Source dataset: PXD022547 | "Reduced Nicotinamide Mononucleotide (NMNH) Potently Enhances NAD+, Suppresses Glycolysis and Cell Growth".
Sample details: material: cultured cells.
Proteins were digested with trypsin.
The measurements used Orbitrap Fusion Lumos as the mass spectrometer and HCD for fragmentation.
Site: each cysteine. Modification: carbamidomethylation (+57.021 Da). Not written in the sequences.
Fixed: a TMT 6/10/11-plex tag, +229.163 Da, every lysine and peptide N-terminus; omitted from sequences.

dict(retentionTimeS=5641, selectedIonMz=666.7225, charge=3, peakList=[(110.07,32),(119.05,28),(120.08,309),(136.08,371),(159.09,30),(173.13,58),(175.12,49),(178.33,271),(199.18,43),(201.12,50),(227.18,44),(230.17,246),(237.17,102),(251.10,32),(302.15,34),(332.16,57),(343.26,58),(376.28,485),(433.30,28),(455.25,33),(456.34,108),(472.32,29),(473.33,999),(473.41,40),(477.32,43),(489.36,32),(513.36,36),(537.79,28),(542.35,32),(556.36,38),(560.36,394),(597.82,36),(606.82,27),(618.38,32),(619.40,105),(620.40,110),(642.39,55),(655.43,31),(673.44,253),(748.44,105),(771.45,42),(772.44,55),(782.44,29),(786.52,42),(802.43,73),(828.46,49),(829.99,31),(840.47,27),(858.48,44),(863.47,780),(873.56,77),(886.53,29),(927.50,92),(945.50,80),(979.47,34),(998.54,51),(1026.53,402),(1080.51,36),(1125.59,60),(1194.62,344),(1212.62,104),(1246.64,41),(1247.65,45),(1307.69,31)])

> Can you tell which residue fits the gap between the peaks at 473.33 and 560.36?
Taking the difference yields 87.03, in agreement with serine (S), residue mass 87.03.

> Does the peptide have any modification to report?
Modifications to report: none.

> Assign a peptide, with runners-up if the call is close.
LIYEDYVSILSPK [almost certain, 99%]

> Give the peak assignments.
376.28 (y1), 473.33 (y2), 237.17 (y2++), 560.36 (y3), 673.44 (y4), 786.52 (y5), 873.56 (y6), 828.46 (y12++), 343.26 (b1), 456.34 (b2), 619.40 (b3), 748.44 (b4), 863.47 (b5), 1026.53 (b6), 1125.59 (b7), 1212.62 (b8), 542.35 (y3-H2O), 655.43 (y4-H2O), 1194.62 (b8-H2O), 1307.69 (b9-H2O), 998.54 (a6), 173.13 (SI-CO internal), 199.18 (IL-CO internal), 201.12 (SI internal), 227.18 (IL internal), 136.08 (immonium Y), 230.17 (cleaved tag)

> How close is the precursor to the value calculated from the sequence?
With a calculated m/z of 666.7236, the error comes to -1.7 ppm.

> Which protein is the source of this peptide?
Regulator of G-protein signaling 19 (RGS19, P49795), residues 141 to 153.

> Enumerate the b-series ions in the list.
b1, b2, b3, b4, b5, b6, b7 and b8.